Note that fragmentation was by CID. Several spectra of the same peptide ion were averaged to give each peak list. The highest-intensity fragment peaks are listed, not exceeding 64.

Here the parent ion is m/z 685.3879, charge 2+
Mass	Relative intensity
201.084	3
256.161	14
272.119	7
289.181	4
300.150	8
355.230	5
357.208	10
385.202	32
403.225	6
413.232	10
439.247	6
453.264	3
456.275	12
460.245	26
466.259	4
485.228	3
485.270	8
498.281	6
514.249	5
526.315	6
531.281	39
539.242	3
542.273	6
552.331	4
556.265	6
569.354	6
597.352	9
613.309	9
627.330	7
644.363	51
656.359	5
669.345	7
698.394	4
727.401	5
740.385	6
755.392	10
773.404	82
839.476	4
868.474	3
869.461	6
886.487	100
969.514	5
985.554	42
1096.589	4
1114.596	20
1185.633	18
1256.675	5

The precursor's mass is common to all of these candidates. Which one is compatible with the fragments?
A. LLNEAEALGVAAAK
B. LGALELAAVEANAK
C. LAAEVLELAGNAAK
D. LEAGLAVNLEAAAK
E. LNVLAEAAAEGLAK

C fits best.

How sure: near certain
Fragment annotation:
| m/z | ion |
|---|---|
| 201.084 | int(AE) |
| 256.161 | b(3) |
| 272.119 | int(AAE) |
| 289.181 | y(3) |
| 300.150 | int(AEV) |
| 357.208 | a(4) |
| 385.202 | b(4) |
| 403.225 | y(4) |
| 413.232 | int(AEVL) |
| 460.245 | y(5) |
| 466.259 | b(5)-H2O |
| 514.249 | y(6)-NH3 |
| 531.281 | y(6) |
| 569.354 | a(6) |
| 597.352 | b(6) |
| 644.363 | y(7) |
| 755.392 | y(8)-H2O |
| 773.404 | y(8) |
| 839.476 | b(8) |
| 868.474 | y(9)-H2O |
| 869.461 | y(9)-NH3 |
| 886.487 | y(9) |
| 985.554 | y(10) |
| 1096.589 | y(11)-H2O |
| 1114.596 | y(11) |
| 1185.633 | y(12) |
| 1256.675 | y(13) |